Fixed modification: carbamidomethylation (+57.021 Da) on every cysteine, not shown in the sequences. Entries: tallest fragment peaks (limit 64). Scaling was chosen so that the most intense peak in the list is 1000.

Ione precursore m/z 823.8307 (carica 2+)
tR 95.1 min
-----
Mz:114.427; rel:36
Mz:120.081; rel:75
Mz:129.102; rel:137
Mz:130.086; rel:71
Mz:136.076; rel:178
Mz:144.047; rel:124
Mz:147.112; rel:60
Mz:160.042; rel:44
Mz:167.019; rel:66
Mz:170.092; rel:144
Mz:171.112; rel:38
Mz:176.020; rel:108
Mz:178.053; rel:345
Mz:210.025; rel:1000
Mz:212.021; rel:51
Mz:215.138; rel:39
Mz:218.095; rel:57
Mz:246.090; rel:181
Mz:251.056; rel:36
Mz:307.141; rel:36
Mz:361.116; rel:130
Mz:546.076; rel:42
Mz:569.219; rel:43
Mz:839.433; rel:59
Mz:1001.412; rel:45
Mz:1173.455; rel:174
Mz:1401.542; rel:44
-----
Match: NMDLGDETTTMMCK
Confidence: near certain, 99%
Other candidates: nothing close
Elemental formula: C63H107N17O26S4
Explained intensity: 29%
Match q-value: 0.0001
Measured neutral mass: 1645.647 Da
Stretches of unproven order: N1-M2, G5-D6, E7-T10
Peak labels: b2 (246.090); y10 (1173.455); y1-H2O (129.102); b3 (361.116); y1-NH3 (130.086); y1 (147.112); a2 (218.095); y8 (1001.412); y12 (1401.542); y4 (569.219); y2 (307.141)

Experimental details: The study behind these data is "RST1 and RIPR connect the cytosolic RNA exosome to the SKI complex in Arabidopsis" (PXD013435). Species sampled: Arabidopsis thaliana. Peptides were produced with trypsin as the protease. Analysis was carried out on Q Exactive.